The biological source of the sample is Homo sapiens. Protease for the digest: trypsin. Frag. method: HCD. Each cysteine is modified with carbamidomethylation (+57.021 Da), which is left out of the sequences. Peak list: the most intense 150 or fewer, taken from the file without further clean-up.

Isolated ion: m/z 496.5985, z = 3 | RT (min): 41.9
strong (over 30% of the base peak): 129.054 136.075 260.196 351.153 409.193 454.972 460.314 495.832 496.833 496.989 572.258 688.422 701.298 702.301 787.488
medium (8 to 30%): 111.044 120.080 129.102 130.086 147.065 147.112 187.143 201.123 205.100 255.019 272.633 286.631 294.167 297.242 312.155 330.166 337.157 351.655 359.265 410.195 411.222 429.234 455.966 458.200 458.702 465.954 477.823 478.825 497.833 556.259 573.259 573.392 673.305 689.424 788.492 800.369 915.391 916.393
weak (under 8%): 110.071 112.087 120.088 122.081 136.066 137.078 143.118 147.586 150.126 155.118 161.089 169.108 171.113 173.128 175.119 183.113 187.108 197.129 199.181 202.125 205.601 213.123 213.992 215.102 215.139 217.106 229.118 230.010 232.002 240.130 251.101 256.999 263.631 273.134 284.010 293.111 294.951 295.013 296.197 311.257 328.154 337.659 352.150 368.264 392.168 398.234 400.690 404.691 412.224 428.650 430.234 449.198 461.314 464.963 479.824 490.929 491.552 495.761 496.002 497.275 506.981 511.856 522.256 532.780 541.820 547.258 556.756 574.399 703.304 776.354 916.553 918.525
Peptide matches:
* RHDYEVDITVLK: near certain, 99%
Mods: none
Intensity explained: 61%
Bonds covered: 10 of 11
Residues the ladder does not order: R1-H2
Fragment ions: H immonium at 110.071, R-NH3 immonium at 112.087, y1-H2O at 129.102, y1-NH3 at 130.086, Y immonium at 136.075, Y immonium isotope at 137.078, y1 at 147.112, b2^2+ at 147.586, int(TV-CO) at 173.128, int(TV-H2O) at 183.113, int(VD-CO) at 187.108, int(IT-CO) at 187.143, int(IT-H2O) at 197.129, int(TV) at 201.123, int(TV) isotope at 202.125, b3^2+ at 205.100, b3^2+ isotope at 205.601, int(VD) at 215.102, int(IT) at 215.139, int(EV) at 229.118, y2 at 260.196, b4^2+ at 286.631, int(YE) at 293.111, b2 at 294.167, int(DIT-H2O) at 312.155, int(DIT) at 330.166, b5^2+ at 351.153, b5^2+ isotope at 351.655, y3 at 359.265, b3-NH3 at 392.168, b6^2+ at 400.690, b3 at 409.193, b3 isotope at 410.195, int(VDIT) at 429.234, int(VDIT) isotope at 430.234, b7-H2O^2+ at 449.198, b7^2+ at 458.200, b7^2+ isotope at 458.702, y4 at 460.314, y4 isotope at 461.314, parent-NH3^3+ at 490.929, b9-H2O^2+ at 556.259, b9-H2O^2+ isotope at 556.756, b4 at 572.258, b4 isotope at 573.259, y5 at 573.392, y5 isotope at 574.399, a5 at 673.305, y6 at 688.422, y6 isotope at 689.424, b5 at 701.298, b5 isotope at 702.301, b5 2nd isotope at 703.304, y7 at 787.488, y7 isotope at 788.492, b6 at 800.369, b7 at 915.391, b7 isotope at 916.393